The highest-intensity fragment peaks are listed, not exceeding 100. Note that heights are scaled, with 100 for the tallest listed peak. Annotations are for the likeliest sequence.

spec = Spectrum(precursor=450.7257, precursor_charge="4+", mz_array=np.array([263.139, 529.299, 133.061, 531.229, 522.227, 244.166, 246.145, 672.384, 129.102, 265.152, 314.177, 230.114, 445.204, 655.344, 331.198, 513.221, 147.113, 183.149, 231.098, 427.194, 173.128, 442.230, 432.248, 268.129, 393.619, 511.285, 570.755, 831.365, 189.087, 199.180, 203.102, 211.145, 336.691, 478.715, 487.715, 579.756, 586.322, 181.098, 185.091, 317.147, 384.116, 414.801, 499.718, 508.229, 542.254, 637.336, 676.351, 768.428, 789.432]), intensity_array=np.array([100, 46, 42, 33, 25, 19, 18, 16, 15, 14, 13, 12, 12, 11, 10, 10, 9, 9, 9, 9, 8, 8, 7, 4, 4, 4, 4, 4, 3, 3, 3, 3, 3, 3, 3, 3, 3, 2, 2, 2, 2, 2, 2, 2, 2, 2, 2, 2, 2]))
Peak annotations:
y1 +K	147.113
y2 +P	244.166
y3 +S	331.198
y4 +T	432.248
y5 +P	529.299
y5++	265.152
b2 +TE	231.098
b8++	487.715
b9++ +S	531.229
b10++ +P	579.756
y1-H2O	129.102
y5-H2O	511.285
b8-H2O++	478.715
b9-H2O++	522.227
b10-H2O++	570.755
a2	203.102
Candidate peptides:
- TEKN(deam)HFESSPLPTSPK - 90%
Modifications: deamidation on N4
Elemental formula: C79H122N20O28
Monoisotopic mass: 1798.8737 Da
Mass error: -0.0 ppm
Explained intensity: 39%
Cleavages seen: 9 of 15
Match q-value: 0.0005
From protein: Potassium voltage-gated channel subfamily B member 1 (Kcnb1, Q03717)
Position in protein: 791-806
Observed mass: 1798.874 Da
Residues whose order the peaks leave open: T1-E2, K3-S8

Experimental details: The material is from Mus musculus. Sample conditions: material: brain. Digestion: trypsin. What were the spectra measured on? Q Exactive.